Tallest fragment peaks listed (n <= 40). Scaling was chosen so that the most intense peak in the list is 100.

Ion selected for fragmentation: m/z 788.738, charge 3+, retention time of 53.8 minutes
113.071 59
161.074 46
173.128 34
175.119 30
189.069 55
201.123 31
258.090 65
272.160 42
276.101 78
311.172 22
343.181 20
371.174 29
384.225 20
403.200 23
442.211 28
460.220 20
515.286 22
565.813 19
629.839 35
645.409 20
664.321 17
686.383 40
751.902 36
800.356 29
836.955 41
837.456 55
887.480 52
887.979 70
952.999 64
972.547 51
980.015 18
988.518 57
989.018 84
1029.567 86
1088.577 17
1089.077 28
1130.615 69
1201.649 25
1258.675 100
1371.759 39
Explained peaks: 175.119 is y1 | 645.409 is y5 | 972.547 is y8 | 1029.567 is y9 | 515.286 is y9++ | 1130.615 is y10 | 565.813 is y10++ | 1201.649 is y11 | 1258.675 is y12 | 629.839 is y12++ | 1371.759 is y13 | 686.383 is y13++ | 751.902 is y14++ | 836.955 is y16++ | 887.480 is y17++ | 952.999 is y18++ | 988.518 is y19++ | 1088.577 is y21++ | 189.069 is b2 | 276.101 is b3 | 460.220 is b5 | 258.090 is b3-H2O | 371.174 is b4-H2O | 442.211 is b5-H2O | 161.074 is a2 | 173.128 is internal SL-CO | 201.123 is internal SL | 272.160 is internal SLA | 403.200 is internal MSLA | 837.456 is y16++ M+1 | 887.979 is y17++ M+1 | 989.018 is y19++ M+1 | 1089.077 is y21++ M+1
Likeliest peptide: GMSLAMTGLMLGATGPTETQIKR (99%)
Modified residues: none; Calculated mass: 2363.2011 Da; Bond coverage: 15 of 22; Source protein: Protein Z-dependent protease inhibitor (SERPINA10, Q9UK55); Location: 104-126; Species: Homo sapiens

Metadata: This sample is of Homo sapiens origin. Fragmentation: HCD.